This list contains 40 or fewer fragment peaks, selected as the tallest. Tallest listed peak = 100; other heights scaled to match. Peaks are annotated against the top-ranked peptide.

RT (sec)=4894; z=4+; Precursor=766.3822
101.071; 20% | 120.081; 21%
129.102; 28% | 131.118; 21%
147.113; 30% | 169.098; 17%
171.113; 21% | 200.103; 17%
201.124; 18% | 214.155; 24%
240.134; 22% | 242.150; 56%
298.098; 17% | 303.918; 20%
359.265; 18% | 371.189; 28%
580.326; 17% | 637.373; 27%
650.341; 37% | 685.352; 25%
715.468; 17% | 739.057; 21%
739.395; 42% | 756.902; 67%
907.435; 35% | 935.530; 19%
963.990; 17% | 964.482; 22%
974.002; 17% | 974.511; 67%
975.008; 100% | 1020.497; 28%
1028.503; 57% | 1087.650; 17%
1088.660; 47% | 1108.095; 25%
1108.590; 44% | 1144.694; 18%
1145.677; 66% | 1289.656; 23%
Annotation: 147.113 [y1] | 359.265 [y3] | 715.468 [y7] | 1087.650 [y10] | 1144.694 [y11] | 637.373 [y12 2+] | 1289.656 [y24 2+] | 169.098 [b2] | 129.102 [y1-H2O] | 242.150 [a3] | 101.071 [immonium Q] | 120.081 [immonium F]
What it could be:
- APTAGSGQEC[+57.0215]STQEKVSAQ[+0.9840]GPQFVTGVIVK: 0.25
- APTAGSGQ[+0.9840]EC[+57.0215]STQEKVSAQGPQFVTGVIVK: 0.25
- APTAGSGQEC[+57.0215]STQ[+0.9840]EKVSAQGPQFVTGVIVK: 0.20
- APTAGSGQEC[+57.0215]STQEKVSAQGPQFVTGVIVK selected as M+1: 0.05

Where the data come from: The sample derives from Mus musculus. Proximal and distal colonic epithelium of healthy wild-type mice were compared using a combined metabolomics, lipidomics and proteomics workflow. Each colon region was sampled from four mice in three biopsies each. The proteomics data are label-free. The enzyme used for digestion was trypsin. Instrument: Q Exactive HF-X; fragmentation: HCD.